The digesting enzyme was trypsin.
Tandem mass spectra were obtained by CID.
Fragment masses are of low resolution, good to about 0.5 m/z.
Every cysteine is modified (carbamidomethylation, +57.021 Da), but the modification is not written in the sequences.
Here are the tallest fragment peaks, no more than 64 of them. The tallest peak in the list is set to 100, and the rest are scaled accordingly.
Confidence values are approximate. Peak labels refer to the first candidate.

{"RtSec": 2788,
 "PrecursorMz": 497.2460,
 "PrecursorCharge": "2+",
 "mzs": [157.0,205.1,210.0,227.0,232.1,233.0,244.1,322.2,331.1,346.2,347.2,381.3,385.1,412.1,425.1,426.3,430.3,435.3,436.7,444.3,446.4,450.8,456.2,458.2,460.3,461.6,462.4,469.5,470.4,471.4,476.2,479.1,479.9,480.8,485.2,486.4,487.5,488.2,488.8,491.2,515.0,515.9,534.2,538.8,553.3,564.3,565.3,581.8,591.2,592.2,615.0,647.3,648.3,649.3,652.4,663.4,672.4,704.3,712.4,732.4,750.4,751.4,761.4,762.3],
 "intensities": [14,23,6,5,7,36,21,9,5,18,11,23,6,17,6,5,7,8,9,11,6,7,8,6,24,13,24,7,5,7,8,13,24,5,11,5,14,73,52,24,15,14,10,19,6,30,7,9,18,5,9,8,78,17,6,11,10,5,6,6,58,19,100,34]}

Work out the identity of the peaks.
157.0: y1-H2O
205.1: a2
232.1: y2
233.0: b2
346.2: b3
347.2: y3
381.3: y7^2
385.1: b4-H2O
460.3: y4
488.2: parent-H2O^2
534.2: b5
591.2: y5
592.2: y5 M+1
647.3: b6
648.3: y6
649.3: y6 M+1
761.4: y7

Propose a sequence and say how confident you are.
TMIGMIDGR, secure

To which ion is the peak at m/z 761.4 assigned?
Identity of m/z 761.4: y7 - the last 7 residues (IGMIDGR), charge 1+.

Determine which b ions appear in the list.
b2, b3, b5 and b6.